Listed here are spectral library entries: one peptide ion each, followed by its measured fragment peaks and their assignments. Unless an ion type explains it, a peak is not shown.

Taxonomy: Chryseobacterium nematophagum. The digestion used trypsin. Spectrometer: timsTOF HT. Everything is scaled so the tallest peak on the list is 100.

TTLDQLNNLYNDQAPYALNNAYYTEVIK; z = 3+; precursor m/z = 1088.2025
559.280 (6) (b5)
589.355 (11) (y5)
672.356 (5) (b6)
752.426 (7) (y6)
786.393 (5) (b7)
821.416 (8) (y14-17^2+)
915.481 (7) (y7)
1013.529 (11) (b9)
1082.541 (8) (precursor-17^3+)
1159.560 (5) (b10-17)
1160.564 (5) (b10-17 iso1)
1176.589 (10) (b10)
1214.608 (17) (y10)
1290.634 (6) (b11)
1327.701 (12) (y11)
1398.725 (6) (y12)
1405.648 (11) (b12)
1533.731 (10) (b13)
1587.731 (11) (b14-17)
1604.755 (52) (b14)
1658.845 (100) (y14)
1729.882 (16) (y15)
1864.872 (8) (b16)
1917.899 (6) (b17-18)
1918.875 (6) (b17-17)
1972.946 (6) (y17)
2049.013 (7) (b18)
2087.010 (11) (y18)
2250.067 (20) (y19)
2330.115 (5) (b21-18)
2348.123 (11) (b21)
2477.190 (9) (y21)
2591.243 (9) (y22)
3262.588 (47) (precursor)
Certainty: 99%

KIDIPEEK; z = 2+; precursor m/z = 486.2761
357.211 (18) (b3)
453.263 (12) (b4-17)
470.297 (17) (b4)
484.236 (24) (y4-18)
502.250 (100) (y4)
615.344 (20) (y5)
730.368 (21) (y6)
843.444 (91) (y7)
971.545 (42) (precursor)
Certainty: 95%

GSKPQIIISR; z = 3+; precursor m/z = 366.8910
245.129 (14) (y2-17)
262.149 (9) (y2)
357.229 (11) (y3-18)
358.212 (5) (y3-17)
370.206 (7) (b4)
375.236 (100) (y3)
452.282 (10) (internal PQII)
480.254 (8) (b5-18)
481.245 (8) (b5-17)
488.319 (46) (y4)
498.270 (11) (b5)
601.399 (26) (y5)
711.461 (6) (y6-18)
826.513 (13) (y7)
Certainty: 99%

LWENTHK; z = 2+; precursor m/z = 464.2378
272.177 (8) (a2)
284.177 (6) (y2)
300.174 (5) (b2)
385.212 (9) (y3)
482.241 (11) (y4-17)
499.260 (14) (y4)
610.295 (29) (y5-18)
628.307 (100) (y5)
796.377 (10) (y6-18)
797.360 (16) (y6-17)
814.386 (99) (y6)
Certainty: 99%

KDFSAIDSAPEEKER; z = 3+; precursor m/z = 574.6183
356.148 (1) (internal PEE)
391.197 (1) (b3)
421.171 (1) (internal DFSA)
432.257 (3) (y3)
478.228 (1) (b4)
521.273 (1) (a5)
531.255 (4) (b5-18)
543.289 (1) (y4-18)
544.273 (1) (y4-17)
549.268 (15) (b5)
561.300 (13) (y4)
634.355 (3) (a6)
644.344 (2) (b6-18)
662.354 (5) (b6)
666.326 (1) (y12^2+)
672.331 (3) (y5-18)
673.313 (1) (y5-17)
690.342 (21) (y5)
759.365 (2) (b7-18)
760.346 (1) (b7-17)
769.388 (1) (y6-18)
770.372 (4) (y6-17)
777.378 (14) (b7)
787.396 (100) (y6)
846.400 (9) (b8-18)
858.432 (8) (y7)
864.410 (11) (b8)
907.455 (2) (a9)
917.437 (3) (b9-18)
935.450 (7) (b9)
945.467 (10) (y8)
1042.473 (1) (y9-18)
1060.491 (10) (y9)
1173.581 (4) (y10)
1244.613 (3) (y11)
1331.644 (3) (y12)
1478.710 (5) (y13)
1575.719 (1) (y14-18)
1593.737 (5) (y14)
1721.841 (21) (precursor)
Certainty: 99%